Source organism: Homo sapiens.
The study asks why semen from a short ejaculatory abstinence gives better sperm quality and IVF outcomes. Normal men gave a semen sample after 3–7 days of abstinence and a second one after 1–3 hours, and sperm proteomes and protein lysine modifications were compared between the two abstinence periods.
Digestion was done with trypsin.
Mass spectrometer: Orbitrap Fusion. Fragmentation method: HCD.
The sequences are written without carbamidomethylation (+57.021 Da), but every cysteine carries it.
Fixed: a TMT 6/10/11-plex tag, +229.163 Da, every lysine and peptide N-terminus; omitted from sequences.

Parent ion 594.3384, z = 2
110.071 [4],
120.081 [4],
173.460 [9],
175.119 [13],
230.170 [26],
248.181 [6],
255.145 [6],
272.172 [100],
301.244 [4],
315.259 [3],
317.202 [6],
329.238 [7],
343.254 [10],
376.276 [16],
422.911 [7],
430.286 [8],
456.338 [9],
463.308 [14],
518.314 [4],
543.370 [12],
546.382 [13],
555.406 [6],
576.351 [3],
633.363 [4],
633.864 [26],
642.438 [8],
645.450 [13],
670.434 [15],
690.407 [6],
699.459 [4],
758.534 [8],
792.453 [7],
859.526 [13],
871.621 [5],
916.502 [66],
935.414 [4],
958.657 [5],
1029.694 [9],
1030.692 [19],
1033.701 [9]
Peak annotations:
| m/z | ion |
|---|---|
| 175.119 | y1 |
| 272.172 | y2 |
| 343.254 | b1 |
| 456.338 | b2 |
| 555.406 | b3 |
| 670.434 | b4 |
| 916.502 | b6 |
| 255.145 | y2-17 |
| 315.259 | a1 |
| 230.170 | cleaved tag |
Peptide call: LLVDMDPR
Estimated confidence: near certain, 99%
Formula: C49[13C]4H91N12[15N]O15S; Intensity explained: 50%; Organism: Homo sapiens; Observed mass: 1186.662 Da
Probably mixed in: SLIVGLK, 2+, precursor 594.41. Ions: y1 376.276, b2 430.286, b3 543.370, y3 546.382, b4 642.438, y4 645.450, b5 699.459, y5 758.534, y6 871.621